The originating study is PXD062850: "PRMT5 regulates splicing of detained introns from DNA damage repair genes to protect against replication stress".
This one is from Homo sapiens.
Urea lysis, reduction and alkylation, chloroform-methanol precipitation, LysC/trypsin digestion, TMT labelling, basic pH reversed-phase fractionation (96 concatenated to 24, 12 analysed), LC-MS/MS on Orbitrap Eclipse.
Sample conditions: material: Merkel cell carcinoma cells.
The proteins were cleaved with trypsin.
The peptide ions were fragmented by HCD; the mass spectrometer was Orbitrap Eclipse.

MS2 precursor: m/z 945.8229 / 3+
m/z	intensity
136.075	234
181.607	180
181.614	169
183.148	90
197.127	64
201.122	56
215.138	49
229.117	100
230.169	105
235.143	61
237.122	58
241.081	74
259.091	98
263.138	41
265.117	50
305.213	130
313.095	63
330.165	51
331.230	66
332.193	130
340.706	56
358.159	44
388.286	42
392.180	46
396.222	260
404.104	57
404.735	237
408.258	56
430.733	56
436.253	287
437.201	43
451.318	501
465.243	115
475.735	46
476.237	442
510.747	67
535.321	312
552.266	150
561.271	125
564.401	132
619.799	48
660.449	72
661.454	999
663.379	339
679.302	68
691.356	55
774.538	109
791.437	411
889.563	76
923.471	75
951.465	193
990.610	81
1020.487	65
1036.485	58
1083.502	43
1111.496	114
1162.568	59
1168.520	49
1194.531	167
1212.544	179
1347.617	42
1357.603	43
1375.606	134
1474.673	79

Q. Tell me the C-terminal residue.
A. K = lysine.

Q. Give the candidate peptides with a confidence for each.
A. (+304.21)-MVQQC(+57.02)C(+57.02)TYVEEITDLPIK(+304.21)
Assignment confidence: 99%
Close rivals: none found

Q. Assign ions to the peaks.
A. 661.454 -> y3 | 451.318 -> y1 | 791.437 -> b4 | 663.379 -> b3 | 535.321 -> b2 | 436.253 -> b1 | 136.075 -> imm Y | 951.465 -> b5 | 1212.544 -> b7 | 1194.531 -> b7-H2O | 1375.606 -> b8 | 564.401 -> y2 | 305.213 -> cleaved tag | 1111.496 -> b6 | 774.538 -> y4 | 229.117 -> internal-VE | 259.091 -> internal-EE | 990.610 -> y6 | 1474.673 -> b9 | 889.563 -> y5 | 923.471 -> a5 | 241.081 -> internal-EE-H2O | 331.230 -> y3++ | 197.127 -> internal-IT-H2O | 235.143 -> internal-YV-CO | 237.122 -> internal-TY-CO | 408.258 -> a1 | 201.122 -> internal-VE-CO | 330.165 -> internal-ITD | 265.117 -> internal-TY | 215.138 -> internal-IT | 392.180 -> internal-YVE | 358.159 -> internal-VEE | 1083.502 -> a6 | 1357.603 -> b8-H2O | 1347.617 -> a8 | 263.138 -> internal-YV

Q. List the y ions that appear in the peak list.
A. y1, y2, y3, y4, y5 and y6.